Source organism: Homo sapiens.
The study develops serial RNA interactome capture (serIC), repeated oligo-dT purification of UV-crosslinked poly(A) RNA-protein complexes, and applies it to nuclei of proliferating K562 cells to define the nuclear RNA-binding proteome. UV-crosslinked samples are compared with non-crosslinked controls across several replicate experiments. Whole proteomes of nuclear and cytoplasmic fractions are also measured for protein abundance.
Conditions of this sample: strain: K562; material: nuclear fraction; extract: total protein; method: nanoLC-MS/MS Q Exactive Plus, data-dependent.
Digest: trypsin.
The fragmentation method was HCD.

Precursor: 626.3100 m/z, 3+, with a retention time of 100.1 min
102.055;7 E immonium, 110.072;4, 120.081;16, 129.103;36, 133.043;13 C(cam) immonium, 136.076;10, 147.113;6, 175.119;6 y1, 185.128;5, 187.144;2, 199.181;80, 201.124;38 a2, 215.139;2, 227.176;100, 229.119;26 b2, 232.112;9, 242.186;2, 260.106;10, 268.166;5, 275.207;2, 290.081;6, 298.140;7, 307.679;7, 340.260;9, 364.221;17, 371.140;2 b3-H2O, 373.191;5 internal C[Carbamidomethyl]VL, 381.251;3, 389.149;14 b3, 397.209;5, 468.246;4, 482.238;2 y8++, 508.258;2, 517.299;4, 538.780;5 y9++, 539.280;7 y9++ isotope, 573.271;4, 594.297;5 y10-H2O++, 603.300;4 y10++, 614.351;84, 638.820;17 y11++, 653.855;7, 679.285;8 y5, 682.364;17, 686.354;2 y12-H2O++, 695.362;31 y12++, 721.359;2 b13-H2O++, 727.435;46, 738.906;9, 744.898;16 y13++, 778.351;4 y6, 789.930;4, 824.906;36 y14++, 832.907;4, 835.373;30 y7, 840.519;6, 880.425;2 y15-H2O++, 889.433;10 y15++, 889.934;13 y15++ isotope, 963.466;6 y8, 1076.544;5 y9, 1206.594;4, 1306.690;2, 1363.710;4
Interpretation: VEC[Carbamidomethyl]VLAELKGVTC[Carbamidomethyl]ENR
Match confidence: high
Modifications: carbamidomethylation on C3 and carbamidomethylation on C13
Monoisotopic mass: 1875.9183 Da
Precursor error: -5.4 ppm
Matched intensity: 37%
Bonds covered: 12 of 15
Protein match: Ribosomal biogenesis protein LAS1L (LAS1L, Q9Y4W2)
Residues: 304-319
Residues the ladder does not order: T12-N15